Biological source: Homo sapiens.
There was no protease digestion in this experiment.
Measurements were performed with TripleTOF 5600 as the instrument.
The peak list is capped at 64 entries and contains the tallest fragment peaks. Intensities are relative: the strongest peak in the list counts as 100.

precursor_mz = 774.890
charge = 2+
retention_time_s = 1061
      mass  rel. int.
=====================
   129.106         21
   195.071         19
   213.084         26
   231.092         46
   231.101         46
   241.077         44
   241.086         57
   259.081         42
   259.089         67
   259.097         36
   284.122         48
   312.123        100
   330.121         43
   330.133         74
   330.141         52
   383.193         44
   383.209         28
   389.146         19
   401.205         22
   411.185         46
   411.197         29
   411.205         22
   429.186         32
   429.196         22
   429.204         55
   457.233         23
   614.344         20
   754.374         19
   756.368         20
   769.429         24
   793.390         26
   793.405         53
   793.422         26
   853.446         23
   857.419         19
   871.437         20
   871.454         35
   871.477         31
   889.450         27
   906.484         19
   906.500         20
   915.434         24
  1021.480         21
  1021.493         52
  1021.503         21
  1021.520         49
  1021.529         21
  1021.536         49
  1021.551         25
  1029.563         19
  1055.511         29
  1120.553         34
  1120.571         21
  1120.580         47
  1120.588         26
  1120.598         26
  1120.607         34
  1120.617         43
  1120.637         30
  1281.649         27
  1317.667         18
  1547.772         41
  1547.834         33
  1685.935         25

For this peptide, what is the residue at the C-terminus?
N (asparagine).

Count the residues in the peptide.
It contains 15 residues.

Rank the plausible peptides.
EEAVVDLGKTSSTVN
Confidence: 0.99

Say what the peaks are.
312.123  b3-H2O
330.133  b3
259.089  b2
241.086  b2-H2O
793.405  y8
1021.520  y10
411.185  b4-H2O
231.101  a2
889.450  y9-NH3
1120.588  y11
429.196  b4
401.205  a4
756.368  b7
906.484  y9
1317.667  b13

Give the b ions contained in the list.
b2, b3, b4, b7 and b13.

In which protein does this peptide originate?
Sodium bicarbonate cotransporter 3 (SLC4A7, Q9Y6M7), residues 15 to 29.

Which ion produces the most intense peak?
m/z 312.123: b3-H2O, the first 3 residues (EEA), charge 1+ after loss of water.